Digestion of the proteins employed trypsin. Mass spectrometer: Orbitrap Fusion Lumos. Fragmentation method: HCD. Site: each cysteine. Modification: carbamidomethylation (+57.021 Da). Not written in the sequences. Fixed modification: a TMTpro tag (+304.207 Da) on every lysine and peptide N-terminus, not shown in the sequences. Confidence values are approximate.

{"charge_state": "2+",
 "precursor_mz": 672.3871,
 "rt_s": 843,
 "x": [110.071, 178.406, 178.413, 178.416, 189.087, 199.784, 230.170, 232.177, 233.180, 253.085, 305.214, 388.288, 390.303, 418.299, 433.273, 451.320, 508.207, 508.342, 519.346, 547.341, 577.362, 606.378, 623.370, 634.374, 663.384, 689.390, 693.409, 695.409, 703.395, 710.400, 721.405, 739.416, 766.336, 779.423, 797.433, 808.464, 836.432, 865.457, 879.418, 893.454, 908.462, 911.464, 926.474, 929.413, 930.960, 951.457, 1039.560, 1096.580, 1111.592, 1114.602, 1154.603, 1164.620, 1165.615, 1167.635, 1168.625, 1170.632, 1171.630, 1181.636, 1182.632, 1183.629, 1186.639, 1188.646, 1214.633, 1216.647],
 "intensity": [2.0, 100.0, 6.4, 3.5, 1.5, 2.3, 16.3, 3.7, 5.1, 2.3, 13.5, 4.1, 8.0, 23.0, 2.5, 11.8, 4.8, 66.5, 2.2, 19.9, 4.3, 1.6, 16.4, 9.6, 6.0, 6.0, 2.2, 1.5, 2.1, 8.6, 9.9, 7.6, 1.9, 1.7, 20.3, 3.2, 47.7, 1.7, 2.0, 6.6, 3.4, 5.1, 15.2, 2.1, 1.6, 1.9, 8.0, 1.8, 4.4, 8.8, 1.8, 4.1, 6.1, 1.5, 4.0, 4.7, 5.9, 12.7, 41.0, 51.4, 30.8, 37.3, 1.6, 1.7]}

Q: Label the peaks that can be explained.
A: 508.342 y2+, 836.432 b5+, 418.299 b1+, 623.370 y3+, 926.474 y6+, 305.214 cleaved tag, 451.320 y1+, 721.405 b4+, 634.374 b3+, 710.400 y4+, 390.303 a1+, 893.454 b6+, 663.384 precursor-H2O++, 908.462 y6-H2O+, 519.346 b2+, 693.409 a4+, 703.395 b4-H2O+, 865.457 a6+, 606.378 a3+

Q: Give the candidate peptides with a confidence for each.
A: LTDSDGK
Assignment confidence: high

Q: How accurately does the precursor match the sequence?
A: theoretical_mz=672.3867; error=+0.5 ppm.

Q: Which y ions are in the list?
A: y1, y2, y3, y4 and y6.

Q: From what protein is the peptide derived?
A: Consortin (CNST, Q6PJW8), residues 489 to 495.

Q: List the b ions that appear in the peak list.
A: b1, b2, b3, b4, b5 and b6.